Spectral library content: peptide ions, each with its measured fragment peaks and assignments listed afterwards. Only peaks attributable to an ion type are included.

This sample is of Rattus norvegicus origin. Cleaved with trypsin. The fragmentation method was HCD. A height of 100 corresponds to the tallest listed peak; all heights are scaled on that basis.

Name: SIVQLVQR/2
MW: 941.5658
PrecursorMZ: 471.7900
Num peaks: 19
173.1286 100 a2+
175.1191 16 y1+
183.1135 5 b2-H2O+
185.1649 17 int(IV-CO)
201.1236 51 b2+
213.1603 14 int(IV)
228.1345 22 int(VQ)
242.1502 5 int(QL)
286.1523 4 y2-NH3+
300.1913 6 b3+
303.1775 7 y2+
322.1974 4 y5++
341.2190 5 int(IVQ)
371.7323 10 y6++
402.2466 18 y3+
515.3309 41 y4+
626.3682 9 y5-NH3+
643.3889 50 y5+
742.4570 62 y6+
Posterior probability: 99%